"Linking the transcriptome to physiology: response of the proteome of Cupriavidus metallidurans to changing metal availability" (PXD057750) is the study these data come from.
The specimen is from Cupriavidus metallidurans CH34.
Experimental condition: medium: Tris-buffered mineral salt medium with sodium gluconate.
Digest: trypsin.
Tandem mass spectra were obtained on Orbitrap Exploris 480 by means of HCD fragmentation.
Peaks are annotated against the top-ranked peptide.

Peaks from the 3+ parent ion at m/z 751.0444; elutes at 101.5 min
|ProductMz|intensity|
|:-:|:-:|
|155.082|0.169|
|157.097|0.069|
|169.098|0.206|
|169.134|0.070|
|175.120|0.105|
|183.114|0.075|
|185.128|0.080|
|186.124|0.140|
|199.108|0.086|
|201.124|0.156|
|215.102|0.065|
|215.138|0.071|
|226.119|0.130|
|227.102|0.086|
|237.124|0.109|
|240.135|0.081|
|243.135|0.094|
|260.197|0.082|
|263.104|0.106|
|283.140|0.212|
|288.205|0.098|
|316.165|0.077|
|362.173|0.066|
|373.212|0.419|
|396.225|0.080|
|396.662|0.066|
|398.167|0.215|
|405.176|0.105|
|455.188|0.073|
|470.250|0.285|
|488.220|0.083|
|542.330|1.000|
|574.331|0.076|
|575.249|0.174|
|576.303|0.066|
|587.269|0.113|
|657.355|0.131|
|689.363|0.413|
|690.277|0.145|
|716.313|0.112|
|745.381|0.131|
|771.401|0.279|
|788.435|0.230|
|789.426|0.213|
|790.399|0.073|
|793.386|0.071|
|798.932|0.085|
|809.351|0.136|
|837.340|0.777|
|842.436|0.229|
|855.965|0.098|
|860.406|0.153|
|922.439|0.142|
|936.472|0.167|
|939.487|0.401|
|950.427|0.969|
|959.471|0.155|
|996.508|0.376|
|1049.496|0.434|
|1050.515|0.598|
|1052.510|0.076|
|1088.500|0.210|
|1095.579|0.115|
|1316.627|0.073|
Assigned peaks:
373.212,y3 +PEK
745.381,y6 +EKD
860.406,y7 +D
959.471,y8 +V
1088.500,y9 +E
1316.627,y11 +DI
574.331,b5
689.363,b6 +D
788.435,b7 +V
1050.515,b9 +FD
316.165,b2-17
771.401,b7-17
362.173,int(DVF)
Putative peptide: K(+57.02)FAGIDVFDIEVDEKDPEK
Probability correct: 0.85
Alternatives: (+57.02)-KFAGIDVFDIEVDEKDPEK (0.05)
Monoisotopic mass: 2250.1056 Da | Precursor mass error: +2.6 ppm | Share of listed intensity explained: 24% | Protein match: Fused malic enzyme oxidoreductase phosphotransacetylase (maeB1, Q1LIV8) | Measured neutral mass: 2250.111 Da | Order taken from the database: K1-I5, E14-D16, P17-K19